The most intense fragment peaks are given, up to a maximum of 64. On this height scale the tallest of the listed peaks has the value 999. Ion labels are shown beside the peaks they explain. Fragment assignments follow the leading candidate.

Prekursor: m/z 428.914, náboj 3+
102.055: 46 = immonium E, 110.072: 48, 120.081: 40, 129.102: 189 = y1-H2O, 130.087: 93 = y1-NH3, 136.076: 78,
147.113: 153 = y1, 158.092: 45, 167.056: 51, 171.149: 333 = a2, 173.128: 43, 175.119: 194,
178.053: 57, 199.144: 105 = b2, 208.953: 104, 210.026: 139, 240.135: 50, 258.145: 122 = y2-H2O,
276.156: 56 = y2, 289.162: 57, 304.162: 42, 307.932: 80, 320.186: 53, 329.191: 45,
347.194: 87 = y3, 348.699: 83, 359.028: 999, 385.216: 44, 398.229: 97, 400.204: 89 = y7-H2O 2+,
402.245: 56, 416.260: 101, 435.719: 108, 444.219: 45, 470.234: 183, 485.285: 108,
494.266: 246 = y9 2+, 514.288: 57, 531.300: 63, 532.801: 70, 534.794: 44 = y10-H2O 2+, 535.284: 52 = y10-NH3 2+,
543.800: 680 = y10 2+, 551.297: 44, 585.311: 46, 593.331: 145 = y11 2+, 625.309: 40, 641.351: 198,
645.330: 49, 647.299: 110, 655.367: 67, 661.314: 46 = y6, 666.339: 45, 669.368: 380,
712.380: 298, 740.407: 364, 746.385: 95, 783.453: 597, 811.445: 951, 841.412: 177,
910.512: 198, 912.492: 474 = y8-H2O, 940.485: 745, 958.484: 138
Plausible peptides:
  VVVGIRNEAAEK (confidence 0.99)
Molecular formula: C55H97N17O18; Monoisotopic mass: 1283.7197 Da; Intensity explained: 28%; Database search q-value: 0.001; Protein's organism: Chlamydomonas reinhardtii; Precursor neutral mass: 1283.720 Da; Order taken from the database: G4-R6, N7-A9

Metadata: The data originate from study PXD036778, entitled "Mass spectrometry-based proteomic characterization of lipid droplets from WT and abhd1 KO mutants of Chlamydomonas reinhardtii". In terms of species, the sample is from Chlamydomonas reinhardtii. Lipid droplets were isolated from nitrogen-starved Chlamydomonas reinhardtii wild type and two abhd1 insertional knockout mutants. Label-free proteomics compares the LD protein composition between the mutants and wild type, with three replicates each. Sample conditions: material: isolated lipid droplets; treatment: nitrogen starvation; genotype: abhd1-1 knockout. Digestion was done with trypsin. MS instrument: Q Exactive HF.